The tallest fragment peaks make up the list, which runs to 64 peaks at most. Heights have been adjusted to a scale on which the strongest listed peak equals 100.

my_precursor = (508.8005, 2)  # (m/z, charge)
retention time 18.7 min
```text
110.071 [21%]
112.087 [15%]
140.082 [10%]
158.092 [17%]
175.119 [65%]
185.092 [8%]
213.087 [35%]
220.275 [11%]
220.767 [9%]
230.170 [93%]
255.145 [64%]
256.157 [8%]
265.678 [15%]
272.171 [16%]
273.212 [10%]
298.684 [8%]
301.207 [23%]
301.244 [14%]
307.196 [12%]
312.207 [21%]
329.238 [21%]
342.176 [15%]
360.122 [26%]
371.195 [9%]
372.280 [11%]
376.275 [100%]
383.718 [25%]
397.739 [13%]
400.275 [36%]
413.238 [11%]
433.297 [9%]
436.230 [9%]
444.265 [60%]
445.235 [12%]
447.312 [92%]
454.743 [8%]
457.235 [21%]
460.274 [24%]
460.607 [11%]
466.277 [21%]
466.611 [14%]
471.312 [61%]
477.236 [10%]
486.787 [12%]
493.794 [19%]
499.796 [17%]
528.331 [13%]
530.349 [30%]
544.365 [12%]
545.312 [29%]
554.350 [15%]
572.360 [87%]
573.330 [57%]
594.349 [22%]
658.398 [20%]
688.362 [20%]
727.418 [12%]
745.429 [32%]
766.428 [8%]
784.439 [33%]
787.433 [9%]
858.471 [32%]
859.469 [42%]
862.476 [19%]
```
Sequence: [TMT6plex]-VDTISPR - 0.55; alternatively [TMT6plex]-VDTLSPR - 0.40
The I/L forms fit the peaks equally well.
Neutral mass: 1015.586 Da
Annotated peaks for the leading candidate: y1 at 175.12, y2 at 272.17, y5 at 573.33, y6 at 688.36, b1 at 329.24, b2 at 444.27, b3 at 545.31, b4 at 658.40, b5 at 745.43, y1-NH3 at 158.09, y2-NH3 at 255.15, y3-NH3 at 342.18, b5-H2O at 727.42, a1 at 301.24, p-H2O 2+ at 499.80, immonium R-NH3 at 112.09, whole tag at 230.17
Apparently also in the isolation window: [TMT6plex]-AVATPDM[Oxidation]M[Oxidation]AK[TMT6plex], charge 3, m/z 508.95; its peaks: y1 at 376.28, b2 at 400.28, y2 at 447.31, b3 at 471.31, b4 at 572.36, y3 at 594.35, b6 at 784.44

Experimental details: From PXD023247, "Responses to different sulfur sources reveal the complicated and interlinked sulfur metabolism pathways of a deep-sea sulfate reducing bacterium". Origin (species): Oceanidesulfovibrio marinus. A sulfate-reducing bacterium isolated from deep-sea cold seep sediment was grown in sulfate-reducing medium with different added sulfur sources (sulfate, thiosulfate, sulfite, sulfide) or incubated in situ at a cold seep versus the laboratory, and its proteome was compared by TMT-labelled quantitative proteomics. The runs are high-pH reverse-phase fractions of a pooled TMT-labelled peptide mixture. Conditions of this sample: run type: fraction series; strain: CS1; material: cells. For digestion, trypsin was used. The instrument was Q Exactive Plus, and the fragmentation method was HCD.